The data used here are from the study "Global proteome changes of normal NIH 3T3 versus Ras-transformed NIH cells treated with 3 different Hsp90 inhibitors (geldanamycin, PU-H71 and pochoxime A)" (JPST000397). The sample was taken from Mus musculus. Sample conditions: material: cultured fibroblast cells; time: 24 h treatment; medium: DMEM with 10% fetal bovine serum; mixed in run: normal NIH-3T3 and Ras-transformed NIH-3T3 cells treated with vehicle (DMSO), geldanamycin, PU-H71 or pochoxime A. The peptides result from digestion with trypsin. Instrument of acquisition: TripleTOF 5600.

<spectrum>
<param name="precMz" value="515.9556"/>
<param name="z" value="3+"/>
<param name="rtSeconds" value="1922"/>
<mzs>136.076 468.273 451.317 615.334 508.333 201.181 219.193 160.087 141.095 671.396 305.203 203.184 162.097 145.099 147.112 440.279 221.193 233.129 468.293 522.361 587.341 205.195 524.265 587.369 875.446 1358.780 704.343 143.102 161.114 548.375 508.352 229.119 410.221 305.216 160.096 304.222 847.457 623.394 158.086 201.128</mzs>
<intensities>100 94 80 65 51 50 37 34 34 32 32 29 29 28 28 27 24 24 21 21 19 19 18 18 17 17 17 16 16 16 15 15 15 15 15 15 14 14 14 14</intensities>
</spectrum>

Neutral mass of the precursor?
From (m/z − 1.00728) × 3 we get 1544.845 Da.

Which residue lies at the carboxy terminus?
K, that is, lysine.

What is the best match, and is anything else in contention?
[+304.2054]-YFPYYGK[+304.2054] (almost certain)

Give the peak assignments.
- 136.08: immonium Y
- 468.27: b1
- 451.32: y1
- 615.33: b2
- 508.33: y2
- 671.40: y3
- 440.28: a1
- 587.34: a2
- 875.45: b4
- 847.46: a4